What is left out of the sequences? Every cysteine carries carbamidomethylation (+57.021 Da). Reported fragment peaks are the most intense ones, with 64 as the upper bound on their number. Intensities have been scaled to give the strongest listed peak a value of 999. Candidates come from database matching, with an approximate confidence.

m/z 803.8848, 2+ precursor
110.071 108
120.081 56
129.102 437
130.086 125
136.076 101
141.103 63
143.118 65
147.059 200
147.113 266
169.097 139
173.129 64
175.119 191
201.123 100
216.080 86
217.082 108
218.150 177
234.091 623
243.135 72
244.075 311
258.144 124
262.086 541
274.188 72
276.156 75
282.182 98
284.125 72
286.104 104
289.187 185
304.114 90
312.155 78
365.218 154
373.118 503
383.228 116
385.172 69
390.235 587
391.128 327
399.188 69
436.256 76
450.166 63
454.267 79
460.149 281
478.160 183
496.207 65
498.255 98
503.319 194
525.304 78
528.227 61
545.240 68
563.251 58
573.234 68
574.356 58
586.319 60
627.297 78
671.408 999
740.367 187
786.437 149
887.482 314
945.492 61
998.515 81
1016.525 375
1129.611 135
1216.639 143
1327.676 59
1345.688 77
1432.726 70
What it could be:
#1 (carb)-MSESLETDPAITAAK (99%)
Mods: carbamylation on the N-terminus
Formula: C66H111N17O27S
Calculated monoisotopic mass: 1605.7556 Da
Matched intensity: 81%
Observed mass: 1605.755 Da
Residues the ladder does not order: none
Ion assignments: y7 671.408 | a2 234.091 | y4 390.235 | b2 262.086 | b3-H2O 373.118 | y1-H2O 129.102 | y10 1016.525 | b3 391.128 | y9 887.482 | b2-H2O 244.075 | b4-H2O 460.149 | y1 147.113 | a1 147.059 | y5 503.319 | y3 289.187 | b4 478.160 | y2 218.150 | y8 786.437 | y12 1216.639 | internal PA 169.097 | y11 1129.611 | y1-NH3 130.086 | internal PAIT 383.228 | internal SE 217.082 | internal SES-H2O 286.104 | y2-NH3 201.123 | internal PAI 282.182 | internal SES 304.114 | y10-H2O 998.515 | internal PAITA 454.267 | internal PAITAA 525.304 | y13 1345.688 | internal DPA 284.125 | internal LE 243.135 | y14 1432.726 | internal TDPA 385.172 | b5-H2O 573.234 | internal PA-CO 141.103 | a4 450.166 | y13-H2O 1327.676 | y6 574.356

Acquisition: Source organism: Homo sapiens. Experimental condition: clinical group: histologically normal; time: adult; material: frontal cortex; extract: SDS-PAGE gel protein fractionation; method: gel fractionation, LTQ Orbitrap Elite; fraction: 21. Enzymatic digestion was performed using trypsin. Precursor fragmentation: HCD.